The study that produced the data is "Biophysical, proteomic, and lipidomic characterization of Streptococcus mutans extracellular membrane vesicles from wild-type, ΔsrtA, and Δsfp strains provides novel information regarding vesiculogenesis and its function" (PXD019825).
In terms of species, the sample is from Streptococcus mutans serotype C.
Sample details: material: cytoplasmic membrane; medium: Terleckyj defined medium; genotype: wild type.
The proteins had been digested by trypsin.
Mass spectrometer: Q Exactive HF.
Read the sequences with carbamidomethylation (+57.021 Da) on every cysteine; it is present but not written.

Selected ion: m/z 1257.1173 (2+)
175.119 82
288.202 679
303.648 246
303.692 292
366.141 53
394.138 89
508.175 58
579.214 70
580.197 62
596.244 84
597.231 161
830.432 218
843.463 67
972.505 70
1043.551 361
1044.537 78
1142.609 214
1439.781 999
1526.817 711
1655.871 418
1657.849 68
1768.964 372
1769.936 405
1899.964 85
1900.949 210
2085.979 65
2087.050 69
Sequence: NGQGADAMLESPSLVAEQQLADLR (prob. 90%)
Backbone bonds with an ion: 11 of 23 | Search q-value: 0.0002 | Species: Streptococcus mutans
Explained peaks:
175.119 → y1
288.202 → y2
843.463 → y7
972.505 → y8
1043.551 → y9
1142.609 → y10
1439.781 → y13
1526.817 → y14
1655.871 → y15
1768.964 → y16
1899.964 → y17
596.244 → b7-H2O
597.231 → b7-NH3